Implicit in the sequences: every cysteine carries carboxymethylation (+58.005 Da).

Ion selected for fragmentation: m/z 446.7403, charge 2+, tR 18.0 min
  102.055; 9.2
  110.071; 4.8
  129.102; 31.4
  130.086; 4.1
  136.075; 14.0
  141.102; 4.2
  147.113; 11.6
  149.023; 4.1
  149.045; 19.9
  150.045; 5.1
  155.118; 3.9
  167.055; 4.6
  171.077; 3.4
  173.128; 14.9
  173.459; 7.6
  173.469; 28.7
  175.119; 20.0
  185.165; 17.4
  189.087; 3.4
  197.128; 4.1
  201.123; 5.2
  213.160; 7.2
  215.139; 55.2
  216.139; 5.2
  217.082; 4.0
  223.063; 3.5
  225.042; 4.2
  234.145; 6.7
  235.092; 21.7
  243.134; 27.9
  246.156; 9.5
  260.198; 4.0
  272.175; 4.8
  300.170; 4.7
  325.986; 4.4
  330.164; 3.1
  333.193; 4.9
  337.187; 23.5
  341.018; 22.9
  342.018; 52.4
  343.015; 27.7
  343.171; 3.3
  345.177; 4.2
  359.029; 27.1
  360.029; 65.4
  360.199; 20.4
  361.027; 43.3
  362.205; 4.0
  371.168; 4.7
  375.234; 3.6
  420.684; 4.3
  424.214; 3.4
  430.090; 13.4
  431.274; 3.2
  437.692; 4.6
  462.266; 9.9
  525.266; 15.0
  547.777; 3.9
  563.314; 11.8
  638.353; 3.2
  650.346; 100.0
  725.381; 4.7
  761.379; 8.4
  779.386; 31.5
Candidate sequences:
1. IESTSSLR (prob. 99%)
Elemental formula: C36H65N11O15 | Mass error: -0.1 ppm | Matched intensity: 31% | Cleavages seen: 6 of 7
Fragment ions:
102.055: immonium E
175.119: y1+
215.139: a2+
243.134: b2+
330.164: b3+
375.234: y3+
462.266: y4+
563.314: y5+
650.346: y6+
761.379: y7-H2O+
779.386: y7+

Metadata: Sample source (organism): Sus scrofa. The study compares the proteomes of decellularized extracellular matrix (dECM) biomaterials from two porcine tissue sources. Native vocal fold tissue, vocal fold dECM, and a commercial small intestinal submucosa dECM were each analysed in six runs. Conditions of this sample: material: vocal fold; treatment: decellularized. Peptides were produced with trypsin as the protease. Run on Orbitrap Fusion.